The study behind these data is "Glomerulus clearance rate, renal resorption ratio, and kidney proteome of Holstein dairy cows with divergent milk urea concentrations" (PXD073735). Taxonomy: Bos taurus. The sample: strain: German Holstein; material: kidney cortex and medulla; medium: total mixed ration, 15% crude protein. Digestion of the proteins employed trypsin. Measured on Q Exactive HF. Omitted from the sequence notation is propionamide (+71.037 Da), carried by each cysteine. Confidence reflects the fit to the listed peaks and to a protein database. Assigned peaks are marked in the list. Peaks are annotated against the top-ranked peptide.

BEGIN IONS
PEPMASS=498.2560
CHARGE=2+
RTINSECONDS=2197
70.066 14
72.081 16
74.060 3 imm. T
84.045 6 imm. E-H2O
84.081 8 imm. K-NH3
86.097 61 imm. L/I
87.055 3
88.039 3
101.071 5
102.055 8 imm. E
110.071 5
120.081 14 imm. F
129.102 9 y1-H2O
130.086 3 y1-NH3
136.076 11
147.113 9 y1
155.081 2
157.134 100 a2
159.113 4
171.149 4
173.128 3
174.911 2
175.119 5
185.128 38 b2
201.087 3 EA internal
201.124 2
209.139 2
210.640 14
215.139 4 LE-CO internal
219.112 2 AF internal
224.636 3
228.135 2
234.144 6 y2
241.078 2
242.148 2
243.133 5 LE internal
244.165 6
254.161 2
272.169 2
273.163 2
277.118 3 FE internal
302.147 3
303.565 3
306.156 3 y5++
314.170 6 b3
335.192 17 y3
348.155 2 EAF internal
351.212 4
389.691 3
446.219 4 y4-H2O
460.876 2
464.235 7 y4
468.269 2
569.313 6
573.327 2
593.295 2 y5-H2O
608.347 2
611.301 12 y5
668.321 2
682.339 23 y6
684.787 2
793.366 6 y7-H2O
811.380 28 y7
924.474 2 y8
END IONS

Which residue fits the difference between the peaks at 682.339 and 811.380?
The interval measures 129.041 and matches glutamate (E), residue mass 129.043.

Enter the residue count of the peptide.
Number of residues: 9.

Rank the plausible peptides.
ALEAFETSK, probability 0.99

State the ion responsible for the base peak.
The ion a2 gives the peak at m/z 157.134; it corresponds to the first 2 residues (AL), charge 1+, minus CO.

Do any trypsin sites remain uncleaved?
Count: 0.